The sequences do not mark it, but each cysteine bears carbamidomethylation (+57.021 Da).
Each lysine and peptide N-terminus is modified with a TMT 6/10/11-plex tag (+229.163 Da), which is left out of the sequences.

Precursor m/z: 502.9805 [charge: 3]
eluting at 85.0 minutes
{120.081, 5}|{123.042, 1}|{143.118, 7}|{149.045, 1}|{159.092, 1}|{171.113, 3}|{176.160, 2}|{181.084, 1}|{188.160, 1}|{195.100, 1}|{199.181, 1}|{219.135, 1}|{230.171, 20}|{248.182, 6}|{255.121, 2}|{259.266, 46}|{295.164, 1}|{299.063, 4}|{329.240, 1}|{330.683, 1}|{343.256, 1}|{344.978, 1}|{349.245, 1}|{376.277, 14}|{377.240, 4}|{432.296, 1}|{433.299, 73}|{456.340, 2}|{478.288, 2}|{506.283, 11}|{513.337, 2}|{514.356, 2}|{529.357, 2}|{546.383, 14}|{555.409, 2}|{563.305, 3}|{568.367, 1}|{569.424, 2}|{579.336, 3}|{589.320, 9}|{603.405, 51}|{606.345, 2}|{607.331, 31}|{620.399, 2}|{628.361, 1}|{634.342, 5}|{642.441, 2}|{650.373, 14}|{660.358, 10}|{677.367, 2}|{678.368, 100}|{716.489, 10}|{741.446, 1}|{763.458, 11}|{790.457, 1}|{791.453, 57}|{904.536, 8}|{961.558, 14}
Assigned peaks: 376.277 y(1), 433.299 y(2), 546.383 y(3), 603.405 y(4), 716.489 y(5), 377.240 b(1), 506.283 b(2), 607.331 b(3), 678.368 b(4), 791.453 b(5), 904.536 b(6), 961.558 b(7), 529.357 y(3)-NH3, 589.320 b(3)-H2O, 660.358 b(4)-H2O, 349.245 a(1), 478.288 a(2), 579.336 a(3), 650.373 a(4), 763.458 a(5), 143.118 LG-CO internal, 171.113 LG internal, 120.081 imm. F, 230.171 intact tag
Peptide matches:
1. FETAILGLGK, probability 99%
Error: -1.7 ppm
Explained intensity: 82%
Bond coverage: 9 of 9
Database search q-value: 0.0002
Protein: 33 kDa chaperonin (hslO, P37565)
Position in protein: 242-251
Organism: Bacillus subtilis
Precursor neutral mass: 1505.920 Da

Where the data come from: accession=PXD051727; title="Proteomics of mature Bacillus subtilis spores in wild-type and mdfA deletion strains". Species sampled: Bacillus subtilis PY79. Conditions of this sample: strain: PY79; material: mature spores; extract: high pH reversed-phase peptide fraction; fraction: 7. Enzyme: trypsin. The data come from Orbitrap Fusion.